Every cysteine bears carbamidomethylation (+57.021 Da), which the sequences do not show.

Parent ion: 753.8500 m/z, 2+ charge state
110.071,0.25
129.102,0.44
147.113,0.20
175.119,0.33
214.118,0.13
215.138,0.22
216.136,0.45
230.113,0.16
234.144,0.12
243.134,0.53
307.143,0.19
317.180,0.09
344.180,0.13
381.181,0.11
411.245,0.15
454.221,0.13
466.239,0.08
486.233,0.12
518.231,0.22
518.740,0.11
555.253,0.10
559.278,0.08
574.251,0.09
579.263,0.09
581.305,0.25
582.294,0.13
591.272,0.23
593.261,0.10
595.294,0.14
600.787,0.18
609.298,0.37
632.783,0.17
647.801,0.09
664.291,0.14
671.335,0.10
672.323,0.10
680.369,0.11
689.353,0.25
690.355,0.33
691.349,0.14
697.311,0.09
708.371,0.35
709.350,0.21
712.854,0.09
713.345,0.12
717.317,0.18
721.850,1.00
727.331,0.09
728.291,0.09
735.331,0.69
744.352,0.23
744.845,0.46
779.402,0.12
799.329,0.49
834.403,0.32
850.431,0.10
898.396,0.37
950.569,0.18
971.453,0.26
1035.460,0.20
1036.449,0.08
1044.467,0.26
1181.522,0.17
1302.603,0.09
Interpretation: IETQHVAAM(ox)EM(ox)SK
Chance of being right: 99%
Modified residues: oxidation on M9 and oxidation on M11
Molecular formula: C61H103N17O23S2
Calculated monoisotopic mass: 1505.6854 Da
Mass error: +0.0 ppm
Bond coverage: 11 of 12
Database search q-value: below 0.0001
Protein match: Hexokinase HKDC1 (Hkdc1, Q91W97)
Species: Mus musculus
Residues the ladder does not order: M9-E10
Fragment ions:
m/z 721.850: precursor-CH4SO(2+)
m/z 735.331: y7-CH4SO
m/z 243.134: b2
m/z 799.329: y7
m/z 744.845: precursor-H2O(2+)
m/z 216.136: y2-H2O
m/z 129.102: y1-H2O
m/z 898.396: y8
m/z 609.298: b5
m/z 708.371: b6
m/z 690.355: b6-H2O
m/z 834.403: y8-CH4SO
m/z 971.453: y9-CH4SO
m/z 581.305: a5
m/z 110.071: Imm-H
m/z 215.138: a2
m/z 518.231: y9(2+)
m/z 1035.460: y9
m/z 147.113: y1
m/z 600.787: y11-CH4SO(2+)
m/z 632.783: y11(2+)
m/z 230.113: internal-TQ
m/z 664.291: y6-CH4SO
m/z 691.349: b6-NH3
m/z 344.180: b3
m/z 454.221: b4-H2O
m/z 486.233: y9-CH4SO(2+)
m/z 779.402: b7
m/z 234.144: y2
m/z 381.181: y3
m/z 680.369: a6
m/z 555.253: b10-NH3(2+)
m/z 593.261: y5-CH4SO
m/z 850.431: b8
m/z 697.311: y12(2+)
m/z 317.180: y3-CH4SO
m/z 728.291: y6
m/z 466.239: internal-TQHV

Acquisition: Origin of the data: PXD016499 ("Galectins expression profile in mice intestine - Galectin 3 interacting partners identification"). Species of origin: Mus musculus. Jejunum enterocyte lysates (Triton X-100/NP40); lactose-agarose pull-down with on-bead trypsin/LysC digestion, or Gal3-His Ni-NTA pull-down, SDS-PAGE band, in-gel digestion, StageTip desalting; nanoLC-MS/MS on Q Exactive HF-X or Orbitrap Fusion. Recorded for this sample: strain: C57BL/6; material: jejunum enterocytes. Enzyme: trypsin. The experiment used HCD for fragmentation.